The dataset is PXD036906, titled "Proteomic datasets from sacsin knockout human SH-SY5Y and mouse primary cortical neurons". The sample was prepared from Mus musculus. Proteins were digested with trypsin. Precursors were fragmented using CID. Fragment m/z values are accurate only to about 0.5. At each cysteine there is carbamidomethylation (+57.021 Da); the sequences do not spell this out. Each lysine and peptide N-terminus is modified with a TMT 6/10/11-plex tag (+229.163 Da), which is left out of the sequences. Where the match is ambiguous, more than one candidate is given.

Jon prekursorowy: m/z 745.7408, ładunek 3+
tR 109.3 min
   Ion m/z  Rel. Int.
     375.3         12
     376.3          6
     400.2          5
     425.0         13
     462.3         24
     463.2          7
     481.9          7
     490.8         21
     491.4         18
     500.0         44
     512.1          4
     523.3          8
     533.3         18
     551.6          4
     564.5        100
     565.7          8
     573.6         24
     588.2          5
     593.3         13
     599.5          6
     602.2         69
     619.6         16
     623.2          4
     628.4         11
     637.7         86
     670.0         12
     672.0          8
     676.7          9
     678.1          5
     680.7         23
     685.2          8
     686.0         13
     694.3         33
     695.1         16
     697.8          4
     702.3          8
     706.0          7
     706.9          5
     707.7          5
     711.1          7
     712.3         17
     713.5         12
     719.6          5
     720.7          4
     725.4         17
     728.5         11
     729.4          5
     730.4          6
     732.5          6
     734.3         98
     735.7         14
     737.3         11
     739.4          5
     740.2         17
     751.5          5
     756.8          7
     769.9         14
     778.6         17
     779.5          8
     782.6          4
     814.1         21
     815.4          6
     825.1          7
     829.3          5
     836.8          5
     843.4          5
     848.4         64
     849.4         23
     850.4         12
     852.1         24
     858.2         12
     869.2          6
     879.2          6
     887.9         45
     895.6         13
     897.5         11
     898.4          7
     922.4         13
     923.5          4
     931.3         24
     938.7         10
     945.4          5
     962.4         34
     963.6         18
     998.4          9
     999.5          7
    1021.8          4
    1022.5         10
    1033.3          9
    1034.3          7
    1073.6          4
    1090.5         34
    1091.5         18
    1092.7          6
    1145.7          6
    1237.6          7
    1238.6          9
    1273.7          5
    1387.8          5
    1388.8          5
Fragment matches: y(3)+ +SLR 375.3, y(4)+ +S 462.3, y(5)+ +A 533.3, y(8)+ +PAF 848.4, y(9)+ +N 962.4, y(11)+ +GA 1090.5, y(12)+ +F 1237.6, y(12)++ 619.6, y(13)++ +T 670.0, b(2)+ +GL 400.2, b(4)+ +QA 599.5, b(5)+ +L 712.3, b(7)+ +GQ 897.5, b(8)+ +T 998.4, b(8)++ 500.0, b(9)+ +F 1145.7, b(10)++ +G 602.2, b(11)+ +A 1273.7, b(11)++ 637.7, b(12)+ +N 1387.8, b(12)++ 694.3, b(14)++ +PA 778.6, b(15)++ +F 852.1, b(16)++ +A 887.9, b(11)-H2O++ 628.4, y(14)++ or y(7)-NH3+ 734.3, y(4)+ isotope 463.2, y(8)+ isotope 849.4, b(7)+ isotope 898.4, y(9)+ isotope 963.6, b(8)+ isotope 999.5, y(11)+ isotope 1091.5, b(12)+ isotope 1388.8
Leading candidate: GLQALGQTFGANPAFASSLR
Certainty: near certain
Not ruled out: n/a
Elemental formula: C97[13C]4H160N27[15N]O29; Theoretical neutral mass: 2234.2011 Da; Error: -0.2 ppm; Explained intensity: 53%; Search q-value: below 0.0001; Protein match: Capping protein, Arp2/3 and myosin-I linker protein 3 (Carmil3, Q3UFQ8); Protein's organism: Mus musculus; Precursor neutral mass: 2234.201 Da; Order not fixed by the main ion series: G1-L2, Q3-A4, G6-Q7, P13-A14, S18-R20